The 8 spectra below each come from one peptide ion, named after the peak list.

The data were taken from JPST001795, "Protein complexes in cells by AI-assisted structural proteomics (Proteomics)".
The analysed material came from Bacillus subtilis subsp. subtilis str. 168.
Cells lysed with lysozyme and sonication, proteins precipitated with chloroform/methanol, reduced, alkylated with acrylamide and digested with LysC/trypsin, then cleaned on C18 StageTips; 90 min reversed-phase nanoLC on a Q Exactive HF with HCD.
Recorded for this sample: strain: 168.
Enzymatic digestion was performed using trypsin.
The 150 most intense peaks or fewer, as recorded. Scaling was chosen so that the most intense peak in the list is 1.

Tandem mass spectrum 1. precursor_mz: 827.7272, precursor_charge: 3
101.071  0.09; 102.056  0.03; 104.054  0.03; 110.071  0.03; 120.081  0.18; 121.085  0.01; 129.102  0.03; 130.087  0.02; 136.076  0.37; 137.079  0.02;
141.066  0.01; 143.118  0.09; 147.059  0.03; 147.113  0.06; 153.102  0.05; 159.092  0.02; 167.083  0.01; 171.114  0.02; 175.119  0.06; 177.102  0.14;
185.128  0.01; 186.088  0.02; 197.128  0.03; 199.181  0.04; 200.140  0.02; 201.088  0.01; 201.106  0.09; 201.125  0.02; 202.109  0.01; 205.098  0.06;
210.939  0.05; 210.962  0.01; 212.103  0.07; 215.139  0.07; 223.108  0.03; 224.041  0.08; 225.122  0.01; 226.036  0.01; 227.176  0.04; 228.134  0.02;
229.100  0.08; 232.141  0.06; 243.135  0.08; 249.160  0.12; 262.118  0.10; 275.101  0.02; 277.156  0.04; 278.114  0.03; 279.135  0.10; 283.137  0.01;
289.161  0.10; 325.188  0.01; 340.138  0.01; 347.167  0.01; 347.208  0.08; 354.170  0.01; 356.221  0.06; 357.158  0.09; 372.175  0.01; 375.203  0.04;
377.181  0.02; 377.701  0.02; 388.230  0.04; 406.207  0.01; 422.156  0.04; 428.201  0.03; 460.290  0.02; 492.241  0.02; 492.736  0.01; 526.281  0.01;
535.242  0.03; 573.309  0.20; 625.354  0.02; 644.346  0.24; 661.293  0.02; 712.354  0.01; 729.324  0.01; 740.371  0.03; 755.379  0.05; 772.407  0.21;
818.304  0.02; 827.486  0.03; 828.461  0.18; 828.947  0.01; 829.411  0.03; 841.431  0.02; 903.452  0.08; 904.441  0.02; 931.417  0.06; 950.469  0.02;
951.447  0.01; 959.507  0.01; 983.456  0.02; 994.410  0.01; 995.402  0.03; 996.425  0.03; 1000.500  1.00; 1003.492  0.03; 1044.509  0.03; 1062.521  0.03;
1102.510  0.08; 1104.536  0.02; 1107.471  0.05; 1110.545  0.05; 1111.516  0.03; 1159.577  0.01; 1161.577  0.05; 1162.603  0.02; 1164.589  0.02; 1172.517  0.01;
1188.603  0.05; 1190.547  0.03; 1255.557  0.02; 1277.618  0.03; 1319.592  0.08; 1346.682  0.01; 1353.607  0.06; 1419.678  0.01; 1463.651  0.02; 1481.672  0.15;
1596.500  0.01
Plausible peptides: {"GFGILN[+0.9840]HTFDSYQPMQAGQVGGR": 0.95}
Bonds covered: 17 of 22
Source protein: Large ribosomal subunit assembly factor BipA (bipA, O07631)
Species: Bacillus subtilis
Peak assignments:
- immonium Q, 101.071
- immonium M, 104.054
- immonium H, 110.071
- immonium F, 120.081
- immonium F 13C, 121.085
- immonium Y, 136.076
- immonium Y 13C, 137.079
- GI-CO internal, 143.118
- GI internal, 171.114
- y1, 175.119
- a2, 177.102
- GQ internal, 186.088
- IL-CO internal, 199.181
- QV-CO internal, 200.140
- PM-CO internal, 201.106
- PM-CO internal 13C, 202.109
- b2, 205.098
- IL internal, 227.176
- QV internal, 228.134
- PM internal, 229.100
- y2, 232.141
- b3, 262.118
- y3, 289.161
- a4, 347.208
- QPM internal, 357.158
- b4, 375.203
- y4, 388.230
- y10-NH3²⁺, 492.241
- y6, 573.309
- y7, 644.346
- b7, 740.371
- y8-NH3, 755.379
- y8, 772.407
- b8, 841.431
- y9, 903.452
- y17-NH3²⁺, 931.417
- b18²⁺, 983.456
- y10, 1000.500
- y20²⁺, 1110.545
- y11-NH3, 1111.516
- b11, 1190.547
- b12, 1353.607
- b13-H2O, 1463.651
- b13, 1481.672

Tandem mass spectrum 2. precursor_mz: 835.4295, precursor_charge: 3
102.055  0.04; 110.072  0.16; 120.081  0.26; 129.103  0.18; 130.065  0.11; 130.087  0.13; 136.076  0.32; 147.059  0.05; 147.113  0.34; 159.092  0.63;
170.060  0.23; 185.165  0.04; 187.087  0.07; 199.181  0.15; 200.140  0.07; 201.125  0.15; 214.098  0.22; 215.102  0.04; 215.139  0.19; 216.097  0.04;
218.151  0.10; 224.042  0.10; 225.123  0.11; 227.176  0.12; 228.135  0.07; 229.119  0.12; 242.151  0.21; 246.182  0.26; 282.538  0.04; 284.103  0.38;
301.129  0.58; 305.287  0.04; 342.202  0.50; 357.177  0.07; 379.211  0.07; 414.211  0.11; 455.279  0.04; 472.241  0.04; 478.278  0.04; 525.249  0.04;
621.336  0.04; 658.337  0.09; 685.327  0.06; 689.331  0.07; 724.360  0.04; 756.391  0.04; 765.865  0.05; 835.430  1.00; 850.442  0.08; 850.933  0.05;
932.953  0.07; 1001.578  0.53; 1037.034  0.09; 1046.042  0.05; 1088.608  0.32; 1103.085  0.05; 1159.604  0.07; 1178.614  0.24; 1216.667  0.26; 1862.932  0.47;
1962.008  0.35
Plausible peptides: {"WNLQVYGLVDHPMLLSFEDVK selected as M+1": 0.99}
Bonds covered: 10 of 20
Source protein: Uncharacterized oxidoreductase YuiH (yuiH, O32103)
Species: Bacillus subtilis
Peak assignments:
- immonium E, 102.055
- immonium H, 110.072
- immonium F, 120.081
- y1-H2O, 129.103
- y1-NH3, 130.087
- immonium Y, 136.076
- y1, 147.113
- immonium W, 159.092
- LL-CO internal, 199.181
- NL-CO internal, 200.140
- LS internal, 201.125
- VD internal, 215.102
- LL internal, 227.176
- NL internal, 228.135
- LQ internal, 242.151
- y2, 246.182
- b2-NH3, 284.103
- b2, 301.129
- b3, 414.211
- y4-H2O, 472.241
- b4-NH3, 525.249
- y11²⁺, 658.337
- y6, 724.360
- y13-H2O²⁺, 756.391
- y15²⁺, 850.442
- y18-NH3²⁺, 1037.034
- y10, 1178.614
- y16, 1862.932
- y17, 1962.008

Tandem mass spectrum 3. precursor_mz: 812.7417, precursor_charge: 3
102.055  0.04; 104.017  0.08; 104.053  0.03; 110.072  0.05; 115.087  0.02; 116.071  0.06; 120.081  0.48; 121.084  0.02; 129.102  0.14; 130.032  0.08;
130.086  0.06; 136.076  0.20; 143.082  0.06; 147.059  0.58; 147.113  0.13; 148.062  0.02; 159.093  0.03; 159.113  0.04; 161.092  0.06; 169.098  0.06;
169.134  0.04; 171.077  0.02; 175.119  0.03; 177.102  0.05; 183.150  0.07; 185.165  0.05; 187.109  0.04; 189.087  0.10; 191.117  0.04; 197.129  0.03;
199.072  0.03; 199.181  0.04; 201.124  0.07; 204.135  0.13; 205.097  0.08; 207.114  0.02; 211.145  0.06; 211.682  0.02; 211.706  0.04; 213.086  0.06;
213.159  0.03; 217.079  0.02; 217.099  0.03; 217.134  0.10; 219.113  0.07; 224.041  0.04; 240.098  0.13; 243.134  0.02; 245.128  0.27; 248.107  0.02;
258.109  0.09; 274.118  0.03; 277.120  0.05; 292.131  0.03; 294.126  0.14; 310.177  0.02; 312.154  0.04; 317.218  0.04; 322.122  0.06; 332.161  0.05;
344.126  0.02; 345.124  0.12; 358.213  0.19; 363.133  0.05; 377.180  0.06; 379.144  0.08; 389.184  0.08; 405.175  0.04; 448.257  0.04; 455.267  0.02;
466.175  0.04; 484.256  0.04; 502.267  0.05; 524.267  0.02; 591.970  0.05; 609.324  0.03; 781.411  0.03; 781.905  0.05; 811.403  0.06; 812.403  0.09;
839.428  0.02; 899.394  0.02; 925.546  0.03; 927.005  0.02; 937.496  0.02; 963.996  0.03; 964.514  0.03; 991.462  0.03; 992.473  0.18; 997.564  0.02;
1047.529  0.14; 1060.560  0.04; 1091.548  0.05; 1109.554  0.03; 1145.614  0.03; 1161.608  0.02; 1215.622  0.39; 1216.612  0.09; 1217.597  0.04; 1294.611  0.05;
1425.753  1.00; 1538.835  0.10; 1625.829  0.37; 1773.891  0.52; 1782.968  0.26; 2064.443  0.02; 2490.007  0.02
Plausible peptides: {"STC[+71.0371]FGSPFLPLPAHVYAEMLGK": 0.90}
Source protein: Phosphoenolpyruvate carboxykinase (ATP) (pckA, P54418)
Species: Bacillus subtilis
Peak assignments:
- immonium E, 102.055
- immonium M, 104.053
- immonium H, 110.072
- immonium F, 120.081
- immonium F 13C, 121.084
- y1-H2O, 129.102
- y1-NH3, 130.086
- immonium Y, 136.076
- y1, 147.113
- y3²⁺, 159.113
- a2, 161.092
- PA internal, 169.098
- b2-H2O, 171.077
- FG-CO internal, 177.102
- LP-CO internal, 183.150
- y2-NH3, 187.109
- b2, 189.087
- y2, 204.135
- FG internal, 205.097
- LP internal, 211.145
- PF-CO internal, 217.134
- PF internal, 245.128
- FGS-H2O internal, 274.118
- FGS internal, 292.131
- C[+71.0371]F-CO internal, 294.126
- y3, 317.218
- C[+71.0371]F internal, 322.122
- SPF internal, 332.161
- b3-H2O, 345.124
- PFL internal, 358.213
- b3, 363.133
- C[+71.0371]FG internal, 379.144
- FGSP internal, 389.184
- y4, 448.257
- PFLP internal, 455.267
- C[+71.0371]FGS internal, 466.175
- y9²⁺, 524.267
- y9, 1047.529
- y11, 1215.622
- y13, 1425.753
- y14, 1538.835
- b15, 1625.829
- y16, 1782.968

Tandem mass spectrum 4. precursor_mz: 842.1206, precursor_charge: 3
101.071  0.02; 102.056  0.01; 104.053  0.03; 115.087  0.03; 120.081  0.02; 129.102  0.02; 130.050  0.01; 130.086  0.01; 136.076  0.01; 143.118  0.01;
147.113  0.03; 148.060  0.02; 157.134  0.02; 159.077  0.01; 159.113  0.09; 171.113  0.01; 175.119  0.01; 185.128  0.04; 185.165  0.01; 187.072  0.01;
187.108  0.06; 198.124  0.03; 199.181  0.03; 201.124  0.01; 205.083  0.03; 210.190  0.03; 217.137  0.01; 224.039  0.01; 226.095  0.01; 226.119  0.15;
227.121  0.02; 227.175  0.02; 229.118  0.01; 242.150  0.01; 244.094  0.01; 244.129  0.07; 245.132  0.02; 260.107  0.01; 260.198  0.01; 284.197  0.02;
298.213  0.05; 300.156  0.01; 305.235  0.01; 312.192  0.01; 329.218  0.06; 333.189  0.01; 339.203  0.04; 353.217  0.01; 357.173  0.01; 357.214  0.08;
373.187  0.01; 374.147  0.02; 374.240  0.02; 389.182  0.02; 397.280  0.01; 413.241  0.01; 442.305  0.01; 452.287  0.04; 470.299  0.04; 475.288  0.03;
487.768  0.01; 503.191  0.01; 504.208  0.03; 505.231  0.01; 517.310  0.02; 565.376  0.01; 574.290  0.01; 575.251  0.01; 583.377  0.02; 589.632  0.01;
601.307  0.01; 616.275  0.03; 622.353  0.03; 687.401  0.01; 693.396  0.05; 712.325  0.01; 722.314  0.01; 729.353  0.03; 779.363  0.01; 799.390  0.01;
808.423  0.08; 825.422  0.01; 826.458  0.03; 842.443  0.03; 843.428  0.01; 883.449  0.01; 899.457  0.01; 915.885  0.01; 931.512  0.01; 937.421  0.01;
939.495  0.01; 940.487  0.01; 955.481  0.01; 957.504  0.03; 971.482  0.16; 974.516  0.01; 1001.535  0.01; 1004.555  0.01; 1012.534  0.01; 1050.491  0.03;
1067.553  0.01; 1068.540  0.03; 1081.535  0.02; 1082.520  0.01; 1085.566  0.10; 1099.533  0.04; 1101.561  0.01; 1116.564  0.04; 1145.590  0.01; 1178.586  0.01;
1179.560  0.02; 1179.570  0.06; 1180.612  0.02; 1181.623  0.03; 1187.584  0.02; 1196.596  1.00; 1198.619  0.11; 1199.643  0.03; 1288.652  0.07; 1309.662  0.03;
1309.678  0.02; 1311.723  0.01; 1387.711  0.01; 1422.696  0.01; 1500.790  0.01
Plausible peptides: {"SVGLIIENM[+15.9949]QLLPQYDAFTNLK selected as M+1": 0.85, "something else": 0.15}
Bonds covered: 18 of 21
Source protein: Uncharacterized ABC transporter ATP-binding protein YybJ (yybJ, P37494)
Species: Bacillus subtilis
Peak assignments:
- immonium Q, 101.071
- immonium E, 102.056
- immonium M, 104.053
- immonium F, 120.081
- y1-H2O, 129.102
- y1-NH3, 130.086
- immonium Y, 136.076
- GL-CO internal, 143.118
- y1, 147.113
- DA-CO internal, 159.077
- a2, 159.113
- GL internal, 171.113
- DA internal, 187.072
- b2, 187.108
- LI-CO internal, 199.181
- b3-H2O, 226.119
- b3-H2O 13C, 227.121
- LI internal, 227.175
- QL internal, 242.150
- EN internal, 244.094
- b3, 244.129
- b3 13C, 245.132
- y2, 260.198
- GLI internal, 284.197
- a4, 329.218
- b4-H2O, 339.203
- b4, 357.214
- y3, 374.240
- M[+15.9949]QL internal, 389.182
- GLII internal, 397.280
- a5, 442.305
- b5-H2O, 452.287
- b5, 470.299
- y4, 475.288
- PQYD internal, 504.208
- b6-H2O, 565.376
- PQYDA internal, 575.251
- b6, 583.377
- y5, 622.353
- y6, 693.396
- PQYDAF internal, 722.314
- y7, 808.423
- b8, 826.458
- b9-H2O, 955.481
- y8, 971.482
- y9-H2O, 1081.535
- y9-NH3, 1082.520
- y9, 1099.533
- b10, 1101.561
- y10-H2O, 1178.586
- y10-NH3, 1179.570
- y10, 1196.596
- y11, 1309.678

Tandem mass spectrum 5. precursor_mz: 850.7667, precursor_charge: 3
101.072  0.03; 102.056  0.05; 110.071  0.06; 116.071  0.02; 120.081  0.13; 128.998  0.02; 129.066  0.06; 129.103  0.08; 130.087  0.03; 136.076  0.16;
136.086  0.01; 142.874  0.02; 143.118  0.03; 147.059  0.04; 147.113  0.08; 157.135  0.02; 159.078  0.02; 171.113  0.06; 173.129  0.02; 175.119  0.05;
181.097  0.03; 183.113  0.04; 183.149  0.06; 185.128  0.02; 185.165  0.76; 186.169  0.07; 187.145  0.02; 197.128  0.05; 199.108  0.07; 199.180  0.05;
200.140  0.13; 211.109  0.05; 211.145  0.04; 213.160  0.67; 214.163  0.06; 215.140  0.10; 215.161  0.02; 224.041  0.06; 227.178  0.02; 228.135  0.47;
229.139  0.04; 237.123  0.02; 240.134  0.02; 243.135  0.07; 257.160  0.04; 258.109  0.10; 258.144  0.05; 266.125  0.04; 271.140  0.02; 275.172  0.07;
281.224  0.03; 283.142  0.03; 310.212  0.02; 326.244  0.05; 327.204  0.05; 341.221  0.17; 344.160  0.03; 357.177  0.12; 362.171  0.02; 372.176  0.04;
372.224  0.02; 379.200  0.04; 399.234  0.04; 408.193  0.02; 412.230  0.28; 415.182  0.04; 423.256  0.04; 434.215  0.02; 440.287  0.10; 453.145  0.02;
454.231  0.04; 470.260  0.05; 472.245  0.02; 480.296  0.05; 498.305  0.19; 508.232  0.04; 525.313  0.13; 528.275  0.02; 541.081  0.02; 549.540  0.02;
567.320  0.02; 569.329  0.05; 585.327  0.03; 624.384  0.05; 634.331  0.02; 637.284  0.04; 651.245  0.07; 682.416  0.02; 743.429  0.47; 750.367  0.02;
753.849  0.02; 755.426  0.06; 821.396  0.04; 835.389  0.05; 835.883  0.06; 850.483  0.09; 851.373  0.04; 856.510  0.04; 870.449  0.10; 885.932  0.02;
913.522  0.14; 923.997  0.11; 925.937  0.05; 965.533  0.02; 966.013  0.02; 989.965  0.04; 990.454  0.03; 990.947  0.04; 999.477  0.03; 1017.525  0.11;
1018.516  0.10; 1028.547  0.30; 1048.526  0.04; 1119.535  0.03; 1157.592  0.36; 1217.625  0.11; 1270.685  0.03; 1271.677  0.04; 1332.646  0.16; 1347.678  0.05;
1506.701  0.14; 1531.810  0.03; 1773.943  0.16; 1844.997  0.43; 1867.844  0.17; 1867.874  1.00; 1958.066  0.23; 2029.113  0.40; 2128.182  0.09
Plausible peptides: {"VIINLEPTYC[+71.0371]DSLFDMVIHQK selected as M+1": 0.90}
Source protein: NAD-dependent protein deacetylase (cobB, O07595)
Species: Bacillus subtilis
Peak assignments:
- immonium Q, 101.072
- immonium E, 102.056
- immonium H, 110.071
- immonium F, 120.081
- y1-H2O, 129.103
- y1-NH3, 130.087
- immonium Y, 136.076
- y1, 147.113
- PT-CO internal, 171.113
- PT-H2O internal, 181.097
- a2, 185.165
- a2 13C, 186.169
- PT internal, 199.108
- II-CO internal, 199.180
- IN-CO internal, 200.140
- b2, 213.160
- b2 13C, 214.163
- LE-CO internal, 215.140
- II internal, 227.178
- IN internal, 228.135
- IN internal 13C, 229.139
- LE internal, 243.135
- y2-H2O, 257.160
- y2-NH3, 258.144
- HQ internal, 266.125
- y2, 275.172
- b3, 326.244
- IIN internal, 341.221
- PTY-H2O internal, 344.160
- NLE internal, 357.177
- PTY internal, 362.171
- y3, 412.230
- b4-NH3, 423.256
- b4, 440.287
- YC[+71.0371]D internal, 453.145
- NLEP internal, 454.231
- INLE internal, 470.260
- y4, 525.313
- y5, 624.384
- PTYC[+71.0371]D internal, 651.245
- b6, 682.416
- y6, 755.426
- y13²⁺, 835.389
- y7, 870.449
- y16-H2O²⁺, 989.965
- y16-NH3²⁺, 990.454
- y16-NH3²⁺ 13C, 990.947
- y8, 1017.525
- b10, 1217.625
- b11, 1332.646
- y12, 1506.701
- y15, 1867.874

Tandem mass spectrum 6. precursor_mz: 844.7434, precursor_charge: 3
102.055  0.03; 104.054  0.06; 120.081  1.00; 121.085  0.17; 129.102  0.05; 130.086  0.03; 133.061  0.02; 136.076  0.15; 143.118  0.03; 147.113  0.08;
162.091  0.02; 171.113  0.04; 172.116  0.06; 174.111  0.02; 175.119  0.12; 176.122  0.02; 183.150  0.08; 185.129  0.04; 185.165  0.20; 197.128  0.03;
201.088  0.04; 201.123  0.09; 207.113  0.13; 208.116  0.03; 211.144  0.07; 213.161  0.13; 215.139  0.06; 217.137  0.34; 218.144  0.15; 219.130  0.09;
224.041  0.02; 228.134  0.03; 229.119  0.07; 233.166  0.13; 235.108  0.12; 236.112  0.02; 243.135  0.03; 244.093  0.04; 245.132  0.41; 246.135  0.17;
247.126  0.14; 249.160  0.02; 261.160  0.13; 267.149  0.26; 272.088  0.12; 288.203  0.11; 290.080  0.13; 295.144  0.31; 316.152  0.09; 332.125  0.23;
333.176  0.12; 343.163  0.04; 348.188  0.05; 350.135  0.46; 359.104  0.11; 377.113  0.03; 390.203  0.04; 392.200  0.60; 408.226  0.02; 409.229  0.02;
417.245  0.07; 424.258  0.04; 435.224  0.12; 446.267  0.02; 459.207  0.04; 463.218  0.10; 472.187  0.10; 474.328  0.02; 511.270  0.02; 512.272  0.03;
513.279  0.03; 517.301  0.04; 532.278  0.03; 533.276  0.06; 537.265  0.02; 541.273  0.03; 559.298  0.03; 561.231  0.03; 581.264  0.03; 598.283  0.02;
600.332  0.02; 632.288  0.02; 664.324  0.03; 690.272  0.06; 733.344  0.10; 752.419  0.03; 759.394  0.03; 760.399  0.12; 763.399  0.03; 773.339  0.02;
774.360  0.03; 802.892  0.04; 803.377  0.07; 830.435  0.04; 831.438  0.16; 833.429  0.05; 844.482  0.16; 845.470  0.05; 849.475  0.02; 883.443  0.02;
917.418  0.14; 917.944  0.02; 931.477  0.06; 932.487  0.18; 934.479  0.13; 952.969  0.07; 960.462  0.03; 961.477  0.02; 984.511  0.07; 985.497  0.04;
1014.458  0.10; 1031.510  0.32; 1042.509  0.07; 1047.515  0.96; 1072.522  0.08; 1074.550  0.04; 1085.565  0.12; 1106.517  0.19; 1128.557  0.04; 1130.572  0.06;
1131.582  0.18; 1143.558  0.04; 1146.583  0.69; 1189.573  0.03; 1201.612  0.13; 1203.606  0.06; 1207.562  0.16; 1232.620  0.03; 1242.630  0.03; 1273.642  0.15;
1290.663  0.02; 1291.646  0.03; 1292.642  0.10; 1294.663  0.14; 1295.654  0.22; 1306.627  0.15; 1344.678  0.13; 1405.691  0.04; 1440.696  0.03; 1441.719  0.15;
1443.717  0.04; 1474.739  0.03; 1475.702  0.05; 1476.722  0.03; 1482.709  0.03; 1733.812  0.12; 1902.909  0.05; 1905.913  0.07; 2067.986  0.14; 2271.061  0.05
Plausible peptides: {"DC[+71.0371]SIAEINPLVVTGDGNVM[+15.9949]ALDAK": 0.90}
Source protein: Succinate--CoA ligase [ADP-forming] subunit beta (sucC, P80886)
Species: Bacillus subtilis
Peak assignments:
- immonium E, 102.055
- immonium M, 104.054
- y1-H2O, 129.102
- y1-NH3, 130.086
- y1, 147.113
- y2-NH3, 201.123
- b2, 290.080
- y3-NH3, 316.152
- y3, 333.176
- b3-H2O, 359.104
- b3, 377.113
- y4, 446.267
- b4-H2O, 472.187
- y5, 517.301
- b5, 561.231
- y6-CH4SO, 600.332
- y6, 664.324
- b6, 690.272
- y7, 763.399
- b8, 917.418
- y9, 934.479
- y10-CH4SO, 985.497
- b9, 1014.458
- y11, 1106.517
- y12-CH4SO, 1143.558
- y12, 1207.562
- y13-CH4SO, 1242.630
- y13, 1306.627
- y14, 1405.691

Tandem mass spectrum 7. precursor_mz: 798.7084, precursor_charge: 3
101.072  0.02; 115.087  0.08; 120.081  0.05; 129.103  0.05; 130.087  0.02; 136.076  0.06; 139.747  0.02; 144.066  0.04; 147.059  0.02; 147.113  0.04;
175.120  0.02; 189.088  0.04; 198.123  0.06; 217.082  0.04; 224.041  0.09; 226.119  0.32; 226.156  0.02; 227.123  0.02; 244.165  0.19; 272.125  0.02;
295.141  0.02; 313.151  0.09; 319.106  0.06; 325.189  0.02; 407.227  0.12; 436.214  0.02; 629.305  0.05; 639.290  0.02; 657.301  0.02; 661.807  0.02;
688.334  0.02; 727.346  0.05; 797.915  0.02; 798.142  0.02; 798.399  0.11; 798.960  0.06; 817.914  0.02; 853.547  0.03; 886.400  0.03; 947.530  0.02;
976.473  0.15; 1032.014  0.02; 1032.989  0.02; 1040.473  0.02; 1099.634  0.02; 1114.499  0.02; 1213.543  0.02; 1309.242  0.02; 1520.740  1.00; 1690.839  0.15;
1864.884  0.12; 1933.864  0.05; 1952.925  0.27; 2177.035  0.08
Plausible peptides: {"DTPQSC[+71.0371]GLPPIEEYRNDYPK selected as M+1": 0.90}
Source protein: Glycerol-3-phosphate transporter (glpT, P37948)
Species: Bacillus subtilis
Peak assignments:
- immonium Q, 101.072
- y1-H2O, 129.103
- y1-NH3, 130.087
- immonium Y, 136.076
- y1, 147.113
- a2, 189.088
- PQ-CO internal, 198.123
- b2, 217.082
- PQ internal, 226.119
- y2-H2O, 226.156
- PQ internal 13C, 227.123
- y2, 244.165
- PQS-H2O internal, 295.141
- PQS internal, 313.151
- SC[+71.0371]G internal, 319.106
- y3, 407.227
- PQSC[+71.0371]GL internal, 657.301
- y16²⁺, 976.473
- y9, 1213.543
- y12, 1520.740
- y14, 1690.839
- y15, 1864.884
- y18, 2177.035

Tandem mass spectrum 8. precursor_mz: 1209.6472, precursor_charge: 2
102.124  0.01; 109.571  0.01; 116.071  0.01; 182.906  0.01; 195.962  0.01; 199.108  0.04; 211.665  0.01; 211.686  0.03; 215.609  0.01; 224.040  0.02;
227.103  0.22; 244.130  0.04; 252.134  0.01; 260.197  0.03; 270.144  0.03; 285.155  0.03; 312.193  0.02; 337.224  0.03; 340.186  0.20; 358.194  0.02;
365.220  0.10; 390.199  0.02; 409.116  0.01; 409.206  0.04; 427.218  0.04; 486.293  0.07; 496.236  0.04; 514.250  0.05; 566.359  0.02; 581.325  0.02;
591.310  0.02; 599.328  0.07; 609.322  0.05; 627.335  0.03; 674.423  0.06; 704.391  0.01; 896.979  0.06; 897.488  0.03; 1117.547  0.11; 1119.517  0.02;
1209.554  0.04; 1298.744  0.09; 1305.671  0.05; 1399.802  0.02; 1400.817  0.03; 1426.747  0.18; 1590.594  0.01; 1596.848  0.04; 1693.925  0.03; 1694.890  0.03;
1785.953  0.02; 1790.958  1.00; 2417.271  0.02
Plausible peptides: {"SSLPELPPGLPVIPEEFEPELK selected as M+1": 0.90}
Bonds covered: 7 of 21
Source protein: Ribosomal RNA small subunit methyltransferase H (rsmH, Q07876)
Species: Bacillus subtilis
Peak assignments:
- PE-CO internal, 199.108
- PE internal, 227.103
- PPG internal, 252.134
- y2, 260.197
- b3-H2O, 270.144
- LPE internal, 340.186
- LPPG internal, 365.220
- SLPE internal, 427.218
- y4, 486.293
- b5-H2O, 496.236
- b5, 514.250
- PELPPG internal, 591.310
- b6-H2O, 609.322
- b6, 627.335
- y9, 1117.547
- y12, 1426.747
- y14, 1596.848
- y16, 1790.958